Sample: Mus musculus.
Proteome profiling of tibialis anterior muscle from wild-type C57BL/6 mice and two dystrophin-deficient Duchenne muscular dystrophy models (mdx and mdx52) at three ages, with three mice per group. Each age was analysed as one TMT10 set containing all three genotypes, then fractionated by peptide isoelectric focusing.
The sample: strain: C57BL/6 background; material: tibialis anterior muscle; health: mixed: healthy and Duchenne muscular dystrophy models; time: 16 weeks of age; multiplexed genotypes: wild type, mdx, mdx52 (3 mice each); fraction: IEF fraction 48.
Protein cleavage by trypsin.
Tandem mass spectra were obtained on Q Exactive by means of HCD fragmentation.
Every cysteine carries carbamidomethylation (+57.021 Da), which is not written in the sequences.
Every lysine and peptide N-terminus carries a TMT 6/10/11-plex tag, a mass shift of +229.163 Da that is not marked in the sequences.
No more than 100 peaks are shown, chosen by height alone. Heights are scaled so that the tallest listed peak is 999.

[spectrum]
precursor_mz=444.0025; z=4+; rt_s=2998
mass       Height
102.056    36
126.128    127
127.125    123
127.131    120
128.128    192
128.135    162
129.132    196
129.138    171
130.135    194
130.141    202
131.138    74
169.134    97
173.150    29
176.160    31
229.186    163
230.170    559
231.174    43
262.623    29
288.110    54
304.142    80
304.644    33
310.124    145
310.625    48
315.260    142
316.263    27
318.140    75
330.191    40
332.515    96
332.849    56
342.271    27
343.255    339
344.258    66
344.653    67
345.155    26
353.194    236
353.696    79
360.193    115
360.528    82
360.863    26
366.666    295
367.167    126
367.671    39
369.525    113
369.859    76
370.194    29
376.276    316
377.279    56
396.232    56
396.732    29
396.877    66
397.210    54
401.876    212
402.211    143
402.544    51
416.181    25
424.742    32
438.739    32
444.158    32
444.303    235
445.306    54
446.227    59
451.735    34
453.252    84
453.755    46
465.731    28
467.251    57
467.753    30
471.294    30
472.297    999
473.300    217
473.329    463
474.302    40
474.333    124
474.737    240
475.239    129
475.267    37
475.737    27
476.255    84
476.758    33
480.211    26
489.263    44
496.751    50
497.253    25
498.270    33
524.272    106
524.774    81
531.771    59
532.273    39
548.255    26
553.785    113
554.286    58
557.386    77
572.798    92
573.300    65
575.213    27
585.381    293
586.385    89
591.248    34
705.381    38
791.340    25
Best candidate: no peptide assigned
Measured neutral mass: 1771.981 Da